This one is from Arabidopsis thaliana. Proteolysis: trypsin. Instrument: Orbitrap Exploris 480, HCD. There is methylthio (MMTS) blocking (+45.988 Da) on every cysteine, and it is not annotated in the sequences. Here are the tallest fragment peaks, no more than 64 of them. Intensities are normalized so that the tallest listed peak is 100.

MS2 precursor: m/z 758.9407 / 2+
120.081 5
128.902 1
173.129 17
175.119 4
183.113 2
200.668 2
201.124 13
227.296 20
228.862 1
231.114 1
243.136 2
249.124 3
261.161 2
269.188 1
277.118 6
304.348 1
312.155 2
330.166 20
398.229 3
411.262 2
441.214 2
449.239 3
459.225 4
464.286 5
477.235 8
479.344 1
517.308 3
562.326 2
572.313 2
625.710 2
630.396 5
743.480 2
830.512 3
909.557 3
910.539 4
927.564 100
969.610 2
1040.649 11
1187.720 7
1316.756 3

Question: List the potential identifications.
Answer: SLQ[Deamidated]FLPSIISAALR (confidence 0.99)

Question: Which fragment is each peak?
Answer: 120.081 = immonium F | 173.129 = a2 | 175.119 = y1 | 183.113 = b2-H2O | 201.124 = b2 | 243.136 = internal-LQ[Deamidated] | 249.124 = internal-Q[Deamidated]F-CO | 261.161 = internal-FL | 277.118 = internal-Q[Deamidated]F | 312.155 = b3-H2O | 330.166 = b3 | 411.262 = internal-LPSI | 449.239 = a4 | 459.225 = b4-H2O | 464.286 = y9²⁺ | 477.235 = b4 | 517.308 = y5 | 572.313 = b5-H2O | 630.396 = y6 | 743.480 = y7 | 830.512 = y8 | 909.557 = y9-H2O | 910.539 = y9-NH3 | 927.564 = y9 | 1040.649 = y10 | 1187.720 = y11 | 1316.756 = y12

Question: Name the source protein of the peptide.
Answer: Acetyl-CoA carboxylase 1 (ACC1, Q38970), residues 1143 to 1156 (other genes whose proteins hold it: 3).